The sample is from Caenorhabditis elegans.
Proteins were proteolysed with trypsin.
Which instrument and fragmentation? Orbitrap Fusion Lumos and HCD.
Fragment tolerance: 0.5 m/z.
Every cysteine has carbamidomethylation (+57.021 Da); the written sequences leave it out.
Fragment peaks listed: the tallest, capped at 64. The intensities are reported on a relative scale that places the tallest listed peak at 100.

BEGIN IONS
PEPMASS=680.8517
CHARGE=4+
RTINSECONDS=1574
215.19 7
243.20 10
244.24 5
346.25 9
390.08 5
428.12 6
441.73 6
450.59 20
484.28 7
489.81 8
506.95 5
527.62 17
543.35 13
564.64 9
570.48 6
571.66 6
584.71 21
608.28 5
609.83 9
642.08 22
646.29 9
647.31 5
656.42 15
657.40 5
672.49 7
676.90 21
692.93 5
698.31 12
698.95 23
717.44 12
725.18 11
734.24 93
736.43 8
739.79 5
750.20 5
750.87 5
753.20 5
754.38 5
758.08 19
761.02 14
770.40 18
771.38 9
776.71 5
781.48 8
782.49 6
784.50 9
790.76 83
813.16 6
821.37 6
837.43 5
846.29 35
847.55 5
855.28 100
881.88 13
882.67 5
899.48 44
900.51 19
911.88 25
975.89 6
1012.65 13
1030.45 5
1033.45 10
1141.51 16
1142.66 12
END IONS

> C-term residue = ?
K = lysine.

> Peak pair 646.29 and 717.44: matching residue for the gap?
Gap of 71.15 observed, consistent with residue mass 71.04 for alanine (A).

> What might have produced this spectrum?
KLEGDINELEIALDHANKANADAQK (high)

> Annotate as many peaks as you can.
- 346.25: y3
- 450.59: b8^2
- 489.81: y14^3
- 527.62: y15^3
- 543.35: b5
- 642.08: y12^2
- 646.29: y6
- 656.42: b6
- 657.40: b6 M+1
- 698.31: y13^2
- 717.44: y7
- 734.24: y14^2
- 770.40: b7
- 771.38: b7 M+1
- 781.48: y15-18^2
- 784.50: y22^3
- 790.76: y15^2
- 846.29: b15^2
- 855.28: y16^2
- 881.88: b16^2
- 899.48: b8
- 900.51: b8 M+1
- 911.88: y17^2
- 1012.65: b9
- 1030.45: y10
- 1033.45: y19^2
- 1141.51: b10
- 1142.66: b10 M+1

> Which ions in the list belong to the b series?
b5, b6, b7, b8, b9, b10, b15 and b16.

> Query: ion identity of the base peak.
At m/z 855.28: y16^2, corresponding to the last 16 residues (EIALDHANKANADAQK), charge 2+.